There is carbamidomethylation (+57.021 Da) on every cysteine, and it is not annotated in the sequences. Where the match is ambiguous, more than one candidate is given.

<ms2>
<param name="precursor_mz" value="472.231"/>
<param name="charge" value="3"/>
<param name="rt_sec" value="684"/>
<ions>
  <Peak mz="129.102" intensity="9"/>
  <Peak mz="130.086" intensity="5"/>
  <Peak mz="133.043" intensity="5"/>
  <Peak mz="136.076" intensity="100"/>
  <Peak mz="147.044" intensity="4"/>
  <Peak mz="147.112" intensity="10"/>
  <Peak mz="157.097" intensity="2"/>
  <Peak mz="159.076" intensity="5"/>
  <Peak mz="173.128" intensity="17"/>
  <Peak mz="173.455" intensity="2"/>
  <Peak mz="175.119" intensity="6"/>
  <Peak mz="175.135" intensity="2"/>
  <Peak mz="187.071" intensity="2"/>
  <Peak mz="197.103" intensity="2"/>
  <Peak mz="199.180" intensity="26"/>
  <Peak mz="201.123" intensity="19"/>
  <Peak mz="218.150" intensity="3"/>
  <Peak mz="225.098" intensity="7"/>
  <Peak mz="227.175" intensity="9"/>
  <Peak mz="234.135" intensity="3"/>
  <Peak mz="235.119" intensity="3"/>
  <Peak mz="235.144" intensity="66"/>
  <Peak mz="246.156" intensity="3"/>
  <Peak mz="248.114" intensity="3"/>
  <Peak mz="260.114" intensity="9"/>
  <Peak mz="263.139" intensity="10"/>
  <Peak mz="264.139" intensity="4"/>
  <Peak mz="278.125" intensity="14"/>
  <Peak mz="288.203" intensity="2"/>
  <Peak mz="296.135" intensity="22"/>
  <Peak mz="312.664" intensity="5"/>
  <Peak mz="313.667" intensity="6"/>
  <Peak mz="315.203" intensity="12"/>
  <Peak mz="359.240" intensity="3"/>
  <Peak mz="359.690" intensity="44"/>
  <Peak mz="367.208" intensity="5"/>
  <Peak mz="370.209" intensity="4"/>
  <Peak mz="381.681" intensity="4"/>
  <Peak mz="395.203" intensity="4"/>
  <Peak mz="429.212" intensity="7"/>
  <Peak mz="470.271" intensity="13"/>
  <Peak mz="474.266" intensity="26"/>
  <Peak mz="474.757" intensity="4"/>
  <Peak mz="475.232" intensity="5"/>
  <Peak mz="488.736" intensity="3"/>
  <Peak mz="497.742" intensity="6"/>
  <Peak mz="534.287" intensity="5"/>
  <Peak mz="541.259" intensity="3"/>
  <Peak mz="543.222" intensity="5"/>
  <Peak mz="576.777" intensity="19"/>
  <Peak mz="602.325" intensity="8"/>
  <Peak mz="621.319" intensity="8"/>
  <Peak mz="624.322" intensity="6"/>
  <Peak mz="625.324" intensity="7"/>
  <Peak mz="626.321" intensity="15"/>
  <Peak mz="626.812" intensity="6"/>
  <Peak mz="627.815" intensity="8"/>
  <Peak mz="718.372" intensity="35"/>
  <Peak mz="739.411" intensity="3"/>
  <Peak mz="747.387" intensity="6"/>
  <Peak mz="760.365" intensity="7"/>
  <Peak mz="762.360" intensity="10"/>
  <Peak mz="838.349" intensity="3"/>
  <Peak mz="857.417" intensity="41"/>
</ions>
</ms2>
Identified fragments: 147.112 is y1+, 218.150 is y2+, 315.203 is y3+, 475.232 is y4+, 760.365 is y7+, 857.417 is y8+, 429.212 is y8++, 497.742 is y9++, 541.259 is y10++, 576.777 is y11++, 263.139 is b2+, 129.102 is y1-H2O+, 130.086 is y1-NH3+, 201.123 is y2-NH3+, 488.736 is y9-H2O++, 235.144 is a2+, 159.076 is int(AS), 187.071 is int(GE), 197.103 is int(SH-CO), 225.098 is int(SH), 235.119 is int(HP), 278.125 is int(ASH-H2O), 296.135 is int(ASH), 395.203 is int(VASH), 543.222 is int(PGEVC), 133.043 is imm. C(cam), 136.076 is imm. Y
Candidate sequences:
#1 YVASHPGEVCPAK	almost certain
PTMs: only the fixed ones | Formula: C62H95N17O19S | Calculated monoisotopic mass: 1413.6711 Da | Share of listed intensity explained: 55% | Backbone bonds with an ion: 9 of 12 | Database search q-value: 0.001 | Protein match: Alkyl hydroperoxide reductase C (ahpC, P0AE10) | Observed mass: 1413.671 Da | Peptide ends: one end was not made by the enzyme | Order not fixed by the main ion series: Y1-V2, G7-V9

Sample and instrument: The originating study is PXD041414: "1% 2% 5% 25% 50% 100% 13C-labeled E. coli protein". The sample under study is from Escherichia coli. Sample conditions: material: cells; medium: M9 minimal medium with glucose; extract: TCA-acetone protein extract, FASP tryptic digest; treatment: 13C-glucose labelling; dose: 5% 13C atom abundance. Cleavage enzyme: trypsin. The fragmentation method was HCD, and the measurements were made on Orbitrap Fusion.